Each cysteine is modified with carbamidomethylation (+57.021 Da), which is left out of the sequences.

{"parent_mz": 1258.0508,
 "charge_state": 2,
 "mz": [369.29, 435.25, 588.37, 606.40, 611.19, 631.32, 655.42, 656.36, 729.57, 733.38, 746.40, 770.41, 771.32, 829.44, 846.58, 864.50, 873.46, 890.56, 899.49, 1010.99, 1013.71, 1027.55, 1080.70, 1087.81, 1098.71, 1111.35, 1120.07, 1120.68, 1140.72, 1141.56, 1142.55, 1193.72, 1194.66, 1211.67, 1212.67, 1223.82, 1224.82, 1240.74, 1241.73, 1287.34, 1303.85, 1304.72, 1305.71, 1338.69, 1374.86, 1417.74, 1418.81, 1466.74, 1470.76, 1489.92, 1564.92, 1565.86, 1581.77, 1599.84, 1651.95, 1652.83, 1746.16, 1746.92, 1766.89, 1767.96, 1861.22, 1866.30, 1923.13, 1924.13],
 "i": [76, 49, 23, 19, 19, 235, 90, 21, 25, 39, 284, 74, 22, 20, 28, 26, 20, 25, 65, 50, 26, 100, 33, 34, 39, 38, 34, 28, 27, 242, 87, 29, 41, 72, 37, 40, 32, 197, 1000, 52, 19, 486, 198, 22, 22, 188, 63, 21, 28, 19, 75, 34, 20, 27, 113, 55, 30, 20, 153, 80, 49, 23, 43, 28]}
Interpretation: LYSDNGVDSFIYNQEDGYSYR(+10.01)
Conf.: 0.99
Molecular formula: C105[13C]6H153N23[15N]4O40; Theoretical neutral mass: 2514.0851 Da; Explained intensity: 50%; Bond coverage: 12 of 20; Neutral mass: 2514.087 Da; Residues the ladder does not order: L1-Y2, S3-V7, G17-Y18, S19-R21
Fragment annotation: y3 at 435.25 | y5 at 655.42 | y5 iso1 at 656.36 | y6 at 770.41 | y6 iso1 at 771.32 | b8-H2O at 846.58 | b8 at 864.50 | y7 at 899.49 | y8 at 1027.55 | b10-H2O at 1080.70 | b10 at 1098.71 | y19++ at 1120.07 | y9 at 1141.56 | y9 iso1 at 1142.55 | b11-H2O at 1193.72 | b11-NH3 at 1194.66 | b11 at 1211.67 | b11 iso1 at 1212.67 | y10 at 1304.72 | y10 iso1 at 1305.71 | b12 at 1374.86 | y11 at 1417.74 | y11 iso1 at 1418.81 | b13-H2O at 1470.76 | y12 at 1564.92 | y12 iso1 at 1565.86 | b14-NH3 at 1599.84 | y13 at 1651.95 | y13 iso1 at 1652.83 | y14 at 1766.89 | y14 iso1 at 1767.96

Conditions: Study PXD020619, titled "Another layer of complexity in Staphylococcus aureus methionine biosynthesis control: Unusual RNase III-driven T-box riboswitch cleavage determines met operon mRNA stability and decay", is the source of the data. Sample from Staphylococcus aureus subsp. aureus str. Newman. Recorded for this sample: strain: Newman; material: cells; medium: chemically defined medium without methionine; treatment: methionine addition after methionine deprivation; dose: 10 mM methionine. The peptides result from digestion with trypsin. MS2 resolution: low (0.5 m/z tolerance).